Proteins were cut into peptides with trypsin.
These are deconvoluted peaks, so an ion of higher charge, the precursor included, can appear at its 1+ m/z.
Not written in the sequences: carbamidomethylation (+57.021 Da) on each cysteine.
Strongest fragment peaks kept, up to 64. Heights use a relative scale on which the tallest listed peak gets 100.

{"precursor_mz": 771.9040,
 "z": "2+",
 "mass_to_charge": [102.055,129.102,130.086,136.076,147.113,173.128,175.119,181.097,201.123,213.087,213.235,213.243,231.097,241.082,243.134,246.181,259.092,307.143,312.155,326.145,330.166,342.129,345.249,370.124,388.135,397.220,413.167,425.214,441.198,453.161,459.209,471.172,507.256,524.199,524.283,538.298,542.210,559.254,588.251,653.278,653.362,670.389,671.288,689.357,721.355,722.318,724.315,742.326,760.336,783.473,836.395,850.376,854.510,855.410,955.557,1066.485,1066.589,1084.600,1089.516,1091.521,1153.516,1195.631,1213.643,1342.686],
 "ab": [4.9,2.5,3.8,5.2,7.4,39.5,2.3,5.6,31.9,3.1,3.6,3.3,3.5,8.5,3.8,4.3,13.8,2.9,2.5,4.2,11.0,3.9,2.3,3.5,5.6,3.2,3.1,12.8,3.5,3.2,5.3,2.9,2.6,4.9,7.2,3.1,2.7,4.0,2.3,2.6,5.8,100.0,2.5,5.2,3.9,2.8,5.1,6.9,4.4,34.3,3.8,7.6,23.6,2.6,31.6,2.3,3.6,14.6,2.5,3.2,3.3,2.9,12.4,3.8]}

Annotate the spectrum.
670.389	y6
173.128	a2
783.473	y7
201.123	b2
955.557	y9
854.510	y8
1084.600	y10
259.092	int EE
425.214	int PNNV
1213.643	y11
330.166	b3
241.082	int EE-H2O
147.113	y1
524.283	int PNNVV
742.326	b7-H2O
653.362	y6-NH3
388.135	int EEE
459.209	b4
102.055	imm(E)
760.336	b7
246.181	y2
326.145	int PNN
243.134	int LE
1342.686	y12
130.086	y1-NH3
1066.589	y10-H2O
231.097	int ET
370.124	int EEE-H2O
441.198	b4-H2O
213.087	int ET-H2O
1195.631	y11-H2O
855.410	b8-H2O
129.102	y1-H2O
312.155	b3-H2O
671.288	b6-H2O
588.251	b5
345.249	y3

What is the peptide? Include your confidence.
SLEEETALPNNVVK (prob. 99%)

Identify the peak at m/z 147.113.
The peak at m/z 147.113 belongs to y1, i.e. the last residue (K), charge 1+.

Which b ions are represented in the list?
b2, b3, b4, b5 and b7.